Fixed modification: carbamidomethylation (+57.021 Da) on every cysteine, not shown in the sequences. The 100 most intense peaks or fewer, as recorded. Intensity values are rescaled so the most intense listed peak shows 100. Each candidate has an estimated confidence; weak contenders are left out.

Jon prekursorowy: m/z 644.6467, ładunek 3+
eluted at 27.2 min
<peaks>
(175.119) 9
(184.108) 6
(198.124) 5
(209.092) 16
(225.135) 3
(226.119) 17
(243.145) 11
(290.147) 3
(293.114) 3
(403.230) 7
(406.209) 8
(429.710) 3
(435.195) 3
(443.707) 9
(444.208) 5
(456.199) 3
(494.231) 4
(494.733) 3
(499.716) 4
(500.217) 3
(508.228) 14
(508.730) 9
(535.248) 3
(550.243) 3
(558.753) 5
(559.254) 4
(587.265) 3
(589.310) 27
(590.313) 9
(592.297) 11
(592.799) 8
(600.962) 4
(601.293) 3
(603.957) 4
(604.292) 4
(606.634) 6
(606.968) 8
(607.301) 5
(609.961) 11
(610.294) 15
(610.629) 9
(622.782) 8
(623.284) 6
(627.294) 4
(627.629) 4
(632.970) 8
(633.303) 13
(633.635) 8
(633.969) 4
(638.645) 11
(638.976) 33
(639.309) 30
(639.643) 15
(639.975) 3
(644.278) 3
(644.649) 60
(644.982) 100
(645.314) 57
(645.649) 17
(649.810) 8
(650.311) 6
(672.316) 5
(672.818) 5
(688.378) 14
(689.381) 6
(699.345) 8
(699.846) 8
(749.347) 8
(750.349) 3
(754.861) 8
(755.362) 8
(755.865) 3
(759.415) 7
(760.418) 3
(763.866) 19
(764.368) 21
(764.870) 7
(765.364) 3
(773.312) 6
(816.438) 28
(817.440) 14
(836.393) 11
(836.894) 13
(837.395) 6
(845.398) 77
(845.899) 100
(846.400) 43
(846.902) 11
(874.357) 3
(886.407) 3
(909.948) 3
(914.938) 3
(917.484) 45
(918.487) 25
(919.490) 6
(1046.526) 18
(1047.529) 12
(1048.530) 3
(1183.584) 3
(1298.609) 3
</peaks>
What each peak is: y_14(2+) isotope (845.90); parent(3+) isotope (644.98); y_14(2+) (845.40); parent(3+) (644.65); parent(3+) 2nd isotope (645.31); y_8 (917.48); y_14(2+) 2nd isotope (846.40); parent-17(3+) (638.98); parent-17(3+) isotope (639.31); y_7 (816.44); y_4 (589.31); y_8 isotope (918.49); y_13(2+) isotope (764.37); y_13(2+) (763.87); y_9 (1046.53); b_2-17 (226.12); parent(3+) 3rd isotope (645.65); parent-17(3+) 2nd isotope (639.64); y_5 (688.38); y_7 isotope (817.44); b_8(2+) (508.23); y_14-18(2+) isotope (836.89); y_9 isotope (1047.53); y_14(2+) 3rd isotope (846.90); y_14-18(2+) (836.39); b_2 (243.15); parent-18(3+) (638.65); y_10(2+) (592.30); y_1 (175.12); y_4 isotope (590.31); b_8(2+) isotope (508.73); b_7(2+) (443.71); b_11(2+) (622.78); y_12(2+) (699.35); y_15(3+) isotope (606.97); y_13-18(2+) (754.86); y_10(2+) isotope (592.80); y_13-18(2+) isotope (755.36); b_3 (406.21); b_6 (749.35); y_12(2+) isotope (699.85); y_11(2+) (649.81); y_13(2+) 2nd isotope (764.87); y_6 (759.42); y_3 (403.23); b_11(2+) isotope (623.28); y_8 2nd isotope (919.49); y_14-18(2+) 2nd isotope (837.40); y_11(2+) isotope (650.31); y_5 isotope (689.38); y_15(3+) (606.63); b_9(2+) (558.75); b_7(2+) isotope (444.21); y_15(3+) 2nd isotope (607.30); b_12(2+) (672.32); b_12(2+) isotope (672.82); b_9(2+) isotope (559.25); b_8-17(2+) (499.72); y_6 isotope (760.42); b_7 (886.41); b_6 isotope (750.35); parent-17(3+) 3rd isotope (639.98); b_2-18 (225.14); b_4 (535.25); b_10(2+) (587.27); y_10 (1183.58); y_13-18(2+) 2nd isotope (755.87); b_8-17(2+) isotope (500.22); b_7-17(2+) (435.20); y_2 (290.15); b_9-17(2+) (550.24); y_11 (1298.61); internal YE (293.11); y_9 2nd isotope (1048.53)
Proposed peptide: NKYEVDHETGAVWLDR (99%)
PTMs: none; Elemental formula: C85H126N24O28; Theoretical neutral mass: 1930.9173 Da; Precursor error: +0.5 ppm; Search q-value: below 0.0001; Taxon: Ferrimicrobium acidiphilum; Precursor neutral mass: 1930.918 Da; Order not shown by the fragments: none

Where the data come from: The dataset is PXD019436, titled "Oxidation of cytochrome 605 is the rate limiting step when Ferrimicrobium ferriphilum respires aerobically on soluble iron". Sample: Ferrimicrobium acidiphilum DSM 19497. Sample conditions: strain: DSM 19497; material: cells. The proteins were cleaved with trypsin. Measured on Orbitrap Fusion (HCD).